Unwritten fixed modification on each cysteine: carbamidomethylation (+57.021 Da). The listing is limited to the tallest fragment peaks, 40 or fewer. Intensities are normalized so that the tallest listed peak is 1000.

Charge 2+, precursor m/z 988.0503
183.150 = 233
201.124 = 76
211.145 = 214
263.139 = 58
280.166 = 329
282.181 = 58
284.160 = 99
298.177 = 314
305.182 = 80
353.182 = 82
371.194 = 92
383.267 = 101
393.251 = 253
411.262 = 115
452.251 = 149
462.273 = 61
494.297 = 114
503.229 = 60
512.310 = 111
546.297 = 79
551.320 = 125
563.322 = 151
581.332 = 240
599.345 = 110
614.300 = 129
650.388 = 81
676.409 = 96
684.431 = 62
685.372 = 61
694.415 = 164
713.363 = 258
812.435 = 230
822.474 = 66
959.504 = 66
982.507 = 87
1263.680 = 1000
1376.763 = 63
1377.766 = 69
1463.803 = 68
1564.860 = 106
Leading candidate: PLSITSIPIACTAVVFTGK
Est. probability: 0.99
Modifications: only the fixed ones | Elemental formula: C90H151N21O26S | Calculated mass: 1974.0860 Da | Precursor mass error: +0.0 ppm | Bonds covered: 12 of 18 | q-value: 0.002 | Protein: Ribosomal RNA-processing protein 43 (FUG_LOCUS548, A0A2H3G8K3) | Residues: 238-256 | Protein's organism: Gibberella zeae | Observed mass: 1974.086 Da | Residues whose order the peaks leave open: P1-L2, P8-A10, T12-A13, T17-K19
Peaks accounted for: 183.150 a2, 201.124 internal LS, 211.145 b2, 280.166 b3-H2O, 282.181 internal PIA, 298.177 b3, 305.182 y3, 383.267 a4, 393.251 b4-H2O, 411.262 b4, 452.251 y4, 494.297 b5-H2O, 512.310 b5, 551.320 y5, 581.332 b6-H2O, 599.345 b6, 614.300 internal PIACTA, 650.388 y6, 694.415 b7-H2O, 822.474 y8, 982.507 y9, 1263.680 y12, 1376.763 y13, 1377.766 y13+i, 1463.803 y14

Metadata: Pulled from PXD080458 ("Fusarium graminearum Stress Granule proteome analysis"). The sample was taken from Fusarium graminearum. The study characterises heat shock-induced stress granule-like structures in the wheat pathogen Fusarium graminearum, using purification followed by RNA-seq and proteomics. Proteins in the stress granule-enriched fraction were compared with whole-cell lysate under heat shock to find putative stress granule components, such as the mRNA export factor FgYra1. enzyme=trypsin. These spectra were measured on Q Exactive.